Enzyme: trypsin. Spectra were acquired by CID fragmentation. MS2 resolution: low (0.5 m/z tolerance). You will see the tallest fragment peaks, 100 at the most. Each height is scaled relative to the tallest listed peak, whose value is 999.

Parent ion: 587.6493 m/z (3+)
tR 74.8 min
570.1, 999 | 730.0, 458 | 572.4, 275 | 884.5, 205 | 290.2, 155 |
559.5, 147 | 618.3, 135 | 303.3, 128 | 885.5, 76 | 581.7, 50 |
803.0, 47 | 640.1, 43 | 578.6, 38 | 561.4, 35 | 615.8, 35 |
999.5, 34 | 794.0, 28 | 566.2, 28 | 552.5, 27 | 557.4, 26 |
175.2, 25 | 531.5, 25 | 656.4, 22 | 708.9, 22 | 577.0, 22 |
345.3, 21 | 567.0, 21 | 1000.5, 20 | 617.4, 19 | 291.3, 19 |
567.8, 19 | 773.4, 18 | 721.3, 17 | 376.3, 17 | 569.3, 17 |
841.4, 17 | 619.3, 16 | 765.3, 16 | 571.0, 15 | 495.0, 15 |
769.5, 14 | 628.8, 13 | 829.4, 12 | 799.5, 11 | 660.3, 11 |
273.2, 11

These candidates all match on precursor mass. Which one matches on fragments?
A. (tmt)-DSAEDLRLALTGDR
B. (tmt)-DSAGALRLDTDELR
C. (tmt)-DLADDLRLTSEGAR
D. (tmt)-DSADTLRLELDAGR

Choice D, (tmt)-DSADTLRLELDAGR.

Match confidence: near certain, 99%
Annotation: y1 = 175.2; y3 = 303.3; b1 = 345.3; y5 = 531.5; y10++ = 572.4; b9++ = 615.8; b4 = 618.3; b4 iso1 = 619.3; y12-H2O++ = 656.4; y13++ = 708.9; b11++ = 730.0; b13++ = 794.0